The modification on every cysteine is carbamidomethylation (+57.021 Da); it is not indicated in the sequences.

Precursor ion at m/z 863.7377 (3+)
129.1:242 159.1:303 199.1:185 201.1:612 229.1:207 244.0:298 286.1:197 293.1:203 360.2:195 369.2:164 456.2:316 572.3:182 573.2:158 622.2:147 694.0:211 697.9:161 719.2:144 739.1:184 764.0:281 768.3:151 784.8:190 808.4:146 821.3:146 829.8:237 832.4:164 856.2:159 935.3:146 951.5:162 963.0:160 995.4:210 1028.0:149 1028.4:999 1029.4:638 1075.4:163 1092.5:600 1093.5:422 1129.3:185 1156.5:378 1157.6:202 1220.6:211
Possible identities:
1. DLGWEAEYEYIKPYIM[Oxidation]PDGQR (prob. 99%)
Modifications: oxidation on M16
Formula: C118H169N27O37S
Monoisotopic mass: 2588.1893 Da
Intensity explained: 31%
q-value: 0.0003
Peak assignments: 159.1 -> imm W | 201.1 -> a(2)+ | 229.1 -> b(2)+ | 286.1 -> b(3)+ | 360.2 -> y(3)+ | 572.3 -> y(5)+ | 719.2 -> y(6)+ | 832.4 -> y(7)+ | 995.4 -> y(8)+ | 1075.4 -> b(9)-H2O+ or y(9)-NH3+ | 1092.5 -> y(9)+ | 1220.6 -> y(10)+

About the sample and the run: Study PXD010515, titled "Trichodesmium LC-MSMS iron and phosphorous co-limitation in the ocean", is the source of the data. The biological source of the sample is Trichodesmium erythraeum IMS101. The sample: strain: IMS101. Enzyme used for proteolysis: trypsin. Which instrument? Orbitrap Fusion. Fragment m/z values are accurate only to about 0.5.